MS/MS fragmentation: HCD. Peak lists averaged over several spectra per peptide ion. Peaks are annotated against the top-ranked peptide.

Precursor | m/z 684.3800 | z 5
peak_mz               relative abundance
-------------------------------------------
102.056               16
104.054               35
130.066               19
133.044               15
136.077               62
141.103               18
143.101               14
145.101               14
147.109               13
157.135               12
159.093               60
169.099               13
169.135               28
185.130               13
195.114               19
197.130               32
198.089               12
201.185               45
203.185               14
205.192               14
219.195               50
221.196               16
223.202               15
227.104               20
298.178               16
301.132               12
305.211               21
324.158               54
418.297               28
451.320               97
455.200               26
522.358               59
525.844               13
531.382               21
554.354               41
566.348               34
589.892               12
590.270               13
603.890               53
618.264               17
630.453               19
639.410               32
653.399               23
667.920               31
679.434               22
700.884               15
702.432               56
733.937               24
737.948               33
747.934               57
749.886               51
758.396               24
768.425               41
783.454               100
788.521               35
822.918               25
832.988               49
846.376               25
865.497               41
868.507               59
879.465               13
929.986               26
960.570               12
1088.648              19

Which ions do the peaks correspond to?
102.056 → E immonium
104.054 → M immonium
133.044 → C(cam) immonium
136.077 → Y immonium
141.103 → internal-AP-CO
157.135 → internal-LA-CO
169.099 → internal-AP
185.130 → internal-LA
195.114 → internal-PP
227.104 → internal-PE
305.211 → tag ion
324.158 → internal-PPE
451.320 → y1+
455.200 → internal-PPEM
522.358 → y2+
525.844 → b4++
554.354 → b5++
603.890 → b6++
618.264 → internal-PPEMY
639.410 → b7++
653.399 → y3+
667.920 → b8++
747.934 → b9++
749.886 → y10++
768.425 → y4+
783.454 → b10++
832.988 → b11++
868.507 → b12++
960.570 → b14++

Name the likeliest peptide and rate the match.
(itraq8)-K(itraq8)ELAGVAGC(cam)AVAIAPPEMYIDMAK(itraq8) (0.99)